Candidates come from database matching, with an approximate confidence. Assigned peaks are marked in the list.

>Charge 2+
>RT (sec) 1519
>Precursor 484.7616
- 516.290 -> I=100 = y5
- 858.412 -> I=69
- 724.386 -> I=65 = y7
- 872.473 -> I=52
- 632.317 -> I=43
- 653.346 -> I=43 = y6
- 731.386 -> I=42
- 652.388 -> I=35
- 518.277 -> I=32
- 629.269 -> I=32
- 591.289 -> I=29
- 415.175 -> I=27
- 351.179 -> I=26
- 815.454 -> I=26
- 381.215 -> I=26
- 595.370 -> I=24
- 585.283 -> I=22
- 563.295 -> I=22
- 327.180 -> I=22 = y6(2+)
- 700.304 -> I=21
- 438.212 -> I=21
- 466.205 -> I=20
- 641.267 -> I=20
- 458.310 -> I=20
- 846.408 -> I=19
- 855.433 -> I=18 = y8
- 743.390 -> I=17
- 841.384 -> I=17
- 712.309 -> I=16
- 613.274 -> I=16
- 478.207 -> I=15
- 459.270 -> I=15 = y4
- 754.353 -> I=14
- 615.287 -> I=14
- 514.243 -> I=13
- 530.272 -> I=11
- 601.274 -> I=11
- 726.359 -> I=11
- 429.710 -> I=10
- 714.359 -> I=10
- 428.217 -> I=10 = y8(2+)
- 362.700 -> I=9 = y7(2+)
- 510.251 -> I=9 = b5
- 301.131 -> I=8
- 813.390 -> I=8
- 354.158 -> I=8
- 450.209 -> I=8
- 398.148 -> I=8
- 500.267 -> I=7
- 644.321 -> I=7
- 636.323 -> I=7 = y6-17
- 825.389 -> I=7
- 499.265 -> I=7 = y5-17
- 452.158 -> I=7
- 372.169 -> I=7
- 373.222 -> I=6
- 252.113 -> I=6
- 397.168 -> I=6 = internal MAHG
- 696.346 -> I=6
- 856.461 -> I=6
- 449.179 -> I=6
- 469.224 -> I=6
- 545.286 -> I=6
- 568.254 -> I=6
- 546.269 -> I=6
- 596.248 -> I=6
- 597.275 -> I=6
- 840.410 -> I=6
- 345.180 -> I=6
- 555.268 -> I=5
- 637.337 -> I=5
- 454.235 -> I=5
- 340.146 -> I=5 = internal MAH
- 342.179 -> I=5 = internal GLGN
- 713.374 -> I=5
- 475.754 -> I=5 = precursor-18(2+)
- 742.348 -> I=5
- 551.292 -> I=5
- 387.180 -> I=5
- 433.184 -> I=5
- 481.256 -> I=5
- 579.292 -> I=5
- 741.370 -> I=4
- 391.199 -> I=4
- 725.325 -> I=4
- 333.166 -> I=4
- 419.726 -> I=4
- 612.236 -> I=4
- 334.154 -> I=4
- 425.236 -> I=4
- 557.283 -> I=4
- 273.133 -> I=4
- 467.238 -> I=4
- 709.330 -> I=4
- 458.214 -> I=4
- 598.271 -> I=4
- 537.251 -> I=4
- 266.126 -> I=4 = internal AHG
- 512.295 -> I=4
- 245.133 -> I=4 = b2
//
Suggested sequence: LMAHGLGNR (prob. 0.98)
PTMs: none
Formula: C40H69N15O11S
Monoisotopic mass: 967.5022 Da
Backbone bonds with an ion: 5 of 8
Protein: Delta-aminolevulinic acid dehydratase (ALAD, P13716)
Protein's organism: Homo sapiens
Measured neutral mass: 967.509 Da
Cleavage: one end was not made by the enzyme

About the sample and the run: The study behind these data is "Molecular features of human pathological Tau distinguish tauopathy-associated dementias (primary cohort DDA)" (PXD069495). This sample is of Homo sapiens origin. Experimental condition: material: cerebral cortex; clinical group: Alzheimer disease; extract: sarkosyl-insoluble fraction. Proteins were proteolysed with trypsin. Instrument = timsTOF Pro.